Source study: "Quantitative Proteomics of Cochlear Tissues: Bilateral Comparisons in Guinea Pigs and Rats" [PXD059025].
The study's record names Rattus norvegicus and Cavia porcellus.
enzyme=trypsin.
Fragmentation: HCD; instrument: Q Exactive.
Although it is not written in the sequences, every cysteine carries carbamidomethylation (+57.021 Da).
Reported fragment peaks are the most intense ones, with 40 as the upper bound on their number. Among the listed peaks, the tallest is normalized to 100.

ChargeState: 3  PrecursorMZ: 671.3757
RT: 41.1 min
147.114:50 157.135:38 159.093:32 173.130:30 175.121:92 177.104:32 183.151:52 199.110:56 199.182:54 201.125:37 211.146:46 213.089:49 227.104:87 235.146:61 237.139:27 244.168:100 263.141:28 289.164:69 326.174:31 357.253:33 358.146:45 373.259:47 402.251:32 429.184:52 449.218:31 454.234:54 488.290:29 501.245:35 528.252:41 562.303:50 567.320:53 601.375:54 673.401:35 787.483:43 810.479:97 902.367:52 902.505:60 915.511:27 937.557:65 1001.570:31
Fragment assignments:
147.114: y1
183.151: a2
211.146: b2
244.168: y2
357.253: y3
810.479: y7
Potential peptides:
1. IPEMAVPDVHLPDIQLPK (probable)
Modified residues: none
Calculated mass: 2011.0812 Da
Precursor mass error: +11.9 ppm
Explained intensity: 20%
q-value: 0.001
From protein: Periaxin (Prx, Q63425)
Residues: 513-530
Species: Rattus norvegicus
Precursor neutral mass: 2011.105 Da